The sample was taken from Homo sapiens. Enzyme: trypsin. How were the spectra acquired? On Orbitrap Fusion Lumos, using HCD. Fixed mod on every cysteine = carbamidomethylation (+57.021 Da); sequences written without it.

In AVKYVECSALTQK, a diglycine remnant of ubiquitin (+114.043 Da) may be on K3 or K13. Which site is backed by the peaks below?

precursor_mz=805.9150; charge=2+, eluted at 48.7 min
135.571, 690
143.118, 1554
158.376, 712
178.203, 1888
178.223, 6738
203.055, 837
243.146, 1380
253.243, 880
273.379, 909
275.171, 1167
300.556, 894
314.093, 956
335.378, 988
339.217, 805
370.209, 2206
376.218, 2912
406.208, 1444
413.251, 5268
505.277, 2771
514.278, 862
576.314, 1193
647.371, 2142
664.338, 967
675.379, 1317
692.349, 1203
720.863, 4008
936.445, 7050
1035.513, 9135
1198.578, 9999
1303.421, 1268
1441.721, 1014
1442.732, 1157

So it is K3: AVK[+114.0429]YVECSALTQK. The ions y8 at 936.445, y9 at 1035.513 and y10 at 1198.578 fit K3 and not K13.

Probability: 99%
Ion assignments: 143.118: a2 | 275.171: y2 | 376.218: y3 | 406.208: int K[+114.0429]Y | 413.251: b3 | 505.277: int VK[+114.0429]Y | 576.314: b4 | 647.371: y6 | 675.379: b5 | 720.863: y11(2+) | 936.445: y8 | 1035.513: y9 | 1198.578: y10